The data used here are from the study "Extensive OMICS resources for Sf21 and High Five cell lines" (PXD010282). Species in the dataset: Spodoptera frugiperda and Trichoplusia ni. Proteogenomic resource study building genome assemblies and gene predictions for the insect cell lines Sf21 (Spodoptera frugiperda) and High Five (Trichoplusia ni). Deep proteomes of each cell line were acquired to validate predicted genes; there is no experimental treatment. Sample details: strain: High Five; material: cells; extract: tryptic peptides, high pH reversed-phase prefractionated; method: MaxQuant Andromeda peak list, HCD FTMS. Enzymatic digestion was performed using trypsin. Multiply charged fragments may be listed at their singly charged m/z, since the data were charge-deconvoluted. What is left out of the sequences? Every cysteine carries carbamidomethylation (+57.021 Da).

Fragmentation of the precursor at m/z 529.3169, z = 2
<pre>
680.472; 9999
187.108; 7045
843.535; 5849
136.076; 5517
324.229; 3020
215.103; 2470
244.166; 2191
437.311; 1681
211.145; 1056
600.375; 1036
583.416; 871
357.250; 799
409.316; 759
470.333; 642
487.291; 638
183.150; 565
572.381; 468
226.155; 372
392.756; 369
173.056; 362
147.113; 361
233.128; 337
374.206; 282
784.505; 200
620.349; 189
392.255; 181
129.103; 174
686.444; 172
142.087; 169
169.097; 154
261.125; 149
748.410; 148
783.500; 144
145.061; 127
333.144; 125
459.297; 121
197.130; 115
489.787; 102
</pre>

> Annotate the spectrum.
y1 (147.113), y2 (244.166), y3 (357.250), y4 (470.333), y5 (583.416), y6 (680.472), y7 (843.535), b2 (215.103), y1-H2O (129.103), y2-H2O (226.155), a2 (187.108), PL-CO internal (183.150), PL internal (211.145), YP-CO internal (233.128), YP internal (261.125), PLL internal (324.229), YPL internal (374.206), PLLL internal (437.311), YPLL internal (487.291), immonium Y (136.076)

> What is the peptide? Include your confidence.
  DVYPLLLPK, very high, 99%

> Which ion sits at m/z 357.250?
What appears at m/z 357.250 is y3, namely the last 3 residues (LPK), charge 1+.